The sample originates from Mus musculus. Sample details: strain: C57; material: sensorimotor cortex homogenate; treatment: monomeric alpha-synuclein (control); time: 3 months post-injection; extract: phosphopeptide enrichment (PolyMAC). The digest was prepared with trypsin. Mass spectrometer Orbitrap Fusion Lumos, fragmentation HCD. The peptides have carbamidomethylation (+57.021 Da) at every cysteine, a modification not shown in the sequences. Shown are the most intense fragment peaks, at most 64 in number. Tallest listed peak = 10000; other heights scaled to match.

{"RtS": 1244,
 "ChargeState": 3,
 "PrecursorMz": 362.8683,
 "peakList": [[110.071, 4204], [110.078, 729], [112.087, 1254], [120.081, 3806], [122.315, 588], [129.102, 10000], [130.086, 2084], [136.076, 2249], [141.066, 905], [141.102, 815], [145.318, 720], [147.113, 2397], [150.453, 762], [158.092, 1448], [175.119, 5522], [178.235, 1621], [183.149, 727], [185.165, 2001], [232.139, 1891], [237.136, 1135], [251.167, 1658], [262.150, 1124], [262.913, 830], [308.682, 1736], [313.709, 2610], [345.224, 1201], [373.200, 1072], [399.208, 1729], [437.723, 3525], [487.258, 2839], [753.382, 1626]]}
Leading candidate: LVEEDRIGR
Probability: 99%
Modifications: none; Cleavages seen: 8 of 8; Taxon: Mus musculus; Neutral mass: 1085.583 Da
What each peak is:
* 175.119 = y1
* 437.723 = y7^2
* 487.258 = y8^2
* 185.165 = a2
* 232.139 = y2
* 308.682 = y5^2
* 251.167 = y4^2
* 158.092 = y1-17
* 112.087 = immonium R-17
* 345.224 = y3
* 373.200 = y6^2